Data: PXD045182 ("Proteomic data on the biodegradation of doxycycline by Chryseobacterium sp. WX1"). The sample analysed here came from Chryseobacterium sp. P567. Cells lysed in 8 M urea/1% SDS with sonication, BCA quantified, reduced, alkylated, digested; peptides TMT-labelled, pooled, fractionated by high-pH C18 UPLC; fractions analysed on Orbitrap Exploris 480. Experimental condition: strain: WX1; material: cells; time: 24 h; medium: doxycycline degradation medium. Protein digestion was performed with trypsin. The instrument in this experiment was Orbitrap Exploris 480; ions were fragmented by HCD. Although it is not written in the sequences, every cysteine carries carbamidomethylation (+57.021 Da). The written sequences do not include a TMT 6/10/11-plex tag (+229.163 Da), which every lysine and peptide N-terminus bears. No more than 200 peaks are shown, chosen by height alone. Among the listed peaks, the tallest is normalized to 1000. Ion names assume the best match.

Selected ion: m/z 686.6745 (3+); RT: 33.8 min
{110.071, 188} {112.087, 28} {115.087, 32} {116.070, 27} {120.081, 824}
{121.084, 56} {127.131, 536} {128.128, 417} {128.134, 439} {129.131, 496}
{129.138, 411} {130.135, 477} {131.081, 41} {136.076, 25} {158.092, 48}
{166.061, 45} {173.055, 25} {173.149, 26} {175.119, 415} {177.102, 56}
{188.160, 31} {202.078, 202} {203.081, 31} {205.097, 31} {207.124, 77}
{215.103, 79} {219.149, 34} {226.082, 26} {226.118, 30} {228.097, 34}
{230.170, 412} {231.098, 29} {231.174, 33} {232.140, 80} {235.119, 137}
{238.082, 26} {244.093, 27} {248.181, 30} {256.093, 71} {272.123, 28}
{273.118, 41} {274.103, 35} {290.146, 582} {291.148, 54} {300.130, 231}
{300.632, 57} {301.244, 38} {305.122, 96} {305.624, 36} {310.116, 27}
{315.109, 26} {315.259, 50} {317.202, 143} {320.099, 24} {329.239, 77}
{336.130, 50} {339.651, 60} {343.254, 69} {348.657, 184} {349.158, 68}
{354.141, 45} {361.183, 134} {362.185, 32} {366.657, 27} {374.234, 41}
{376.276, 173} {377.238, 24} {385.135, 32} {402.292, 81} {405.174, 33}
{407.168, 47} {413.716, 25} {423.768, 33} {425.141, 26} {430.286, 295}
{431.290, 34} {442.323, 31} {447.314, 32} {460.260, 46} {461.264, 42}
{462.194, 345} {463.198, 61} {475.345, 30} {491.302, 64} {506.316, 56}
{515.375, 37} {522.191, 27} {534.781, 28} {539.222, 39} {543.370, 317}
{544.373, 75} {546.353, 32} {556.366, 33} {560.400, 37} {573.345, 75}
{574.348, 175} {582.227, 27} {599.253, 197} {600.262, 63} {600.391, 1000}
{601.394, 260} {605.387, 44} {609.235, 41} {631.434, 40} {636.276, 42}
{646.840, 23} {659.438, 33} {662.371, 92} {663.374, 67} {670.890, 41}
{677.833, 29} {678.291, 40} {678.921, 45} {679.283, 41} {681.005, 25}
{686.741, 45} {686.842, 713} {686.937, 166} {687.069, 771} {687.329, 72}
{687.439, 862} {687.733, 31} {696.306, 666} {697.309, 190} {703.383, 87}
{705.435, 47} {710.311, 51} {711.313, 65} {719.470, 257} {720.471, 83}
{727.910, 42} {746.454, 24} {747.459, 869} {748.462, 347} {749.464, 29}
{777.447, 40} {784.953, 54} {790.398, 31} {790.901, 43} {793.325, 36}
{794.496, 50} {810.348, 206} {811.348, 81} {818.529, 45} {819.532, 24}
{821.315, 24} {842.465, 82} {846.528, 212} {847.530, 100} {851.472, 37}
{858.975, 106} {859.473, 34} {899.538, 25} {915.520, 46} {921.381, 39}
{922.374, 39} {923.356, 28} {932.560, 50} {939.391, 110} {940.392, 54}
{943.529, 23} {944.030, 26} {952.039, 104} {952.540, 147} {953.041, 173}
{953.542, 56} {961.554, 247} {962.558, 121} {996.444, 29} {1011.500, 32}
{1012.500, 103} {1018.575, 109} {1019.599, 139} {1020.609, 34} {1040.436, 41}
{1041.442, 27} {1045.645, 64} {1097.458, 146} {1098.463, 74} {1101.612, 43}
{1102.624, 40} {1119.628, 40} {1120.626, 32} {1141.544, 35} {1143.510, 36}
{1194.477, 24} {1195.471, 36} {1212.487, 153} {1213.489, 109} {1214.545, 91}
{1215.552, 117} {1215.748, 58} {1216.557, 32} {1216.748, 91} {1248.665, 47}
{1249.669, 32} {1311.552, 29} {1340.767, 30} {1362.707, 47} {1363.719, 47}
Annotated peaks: 175.119: y1, 290.146: y2, 405.174: y3, 462.194: y4, 599.253: y5, 300.130: y5++, 696.306: y6, 348.657: y6++, 810.348: y7, 939.391: y8, 1040.436: y9, 1097.458: y10, 1212.487: y11, 1311.552: y12, 317.202: b1, 430.286: b2, 543.370: b3, 600.391: b4, 747.459: b5, 846.528: b6, 961.554: b7, 1018.575: b8, 1119.628: b9, 1248.665: b10, 1362.707: b11, 158.092: y1-NH3, 273.118: y2-NH3, 582.227: y5-NH3, 678.291: y6-H2O, 679.283: y6-NH3, 339.651: y6-H2O++, 793.325: y7-NH3, 921.381: y8-H2O, 1194.477: y11-H2O, 1195.471: y11-NH3, 1101.612: b9-H2O, 790.398: b13-NH3++, 402.292: a2, 515.375: a3, 818.529: a6, 681.005: precursor-NH3+++, 173.055: int. DG, 177.102: int. GF-CO, 205.097: int. GF, 207.124: int. PH-CO, 215.103: int. VD, 226.082: int. EN-H2O, 231.098: int. TE, 235.119: int. PH, 244.093: int. EN, 256.093: int. DGT-H2O, 272.123: int. VDG, 274.103: int. DGT, 310.116: int. HGD, 407.168: int. PHGD, 425.141: int. HGDD, 522.191: int. PHGDD, 110.071: H immonium, 112.087: R-NH3 immonium, 120.081: F immonium, 230.170: cleaved tag, 127.131: reporter, 128.128: reporter, 128.134: reporter, 129.131: reporter, 129.138: reporter, 130.135: reporter, 121.084: F immonium isotope, 231.174: cleaved tag isotope, 291.148: y2 isotope, 300.632: y5++ isotope, 349.158: y6++ isotope, 431.290: b2 isotope, 463.198: y4 isotope, 544.373: b3 isotope, 600.262: y5 isotope, 601.394: b4 isotope, 697.309: y6 isotope, 748.462: b5 isotope, 749.464: b5 2nd isotope, 790.901: b13-NH3++ isotope, 811.348: y7 isotope, 819.532: a6 isotope, 847.530: b6 isotope, 940.392: y8 isotope, 962.558: b7 isotope, 1041.442: y9 isotope, 1098.463: y10 isotope, 1102.624: b9-H2O isotope, 1120.626: b9 isotope, 1213.489: y11 isotope, 1249.669: b10 isotope, 1363.719: b11 isotope
Leading candidate: SILGFVDGTENPHGDDR [0.99]
PTMs: only the fixed ones; Monoisotopic mass: 2057.0017 Da; Precursor mass error: -0.0 ppm; Bonds covered: 16 of 16; Order not fixed by the main ion series: none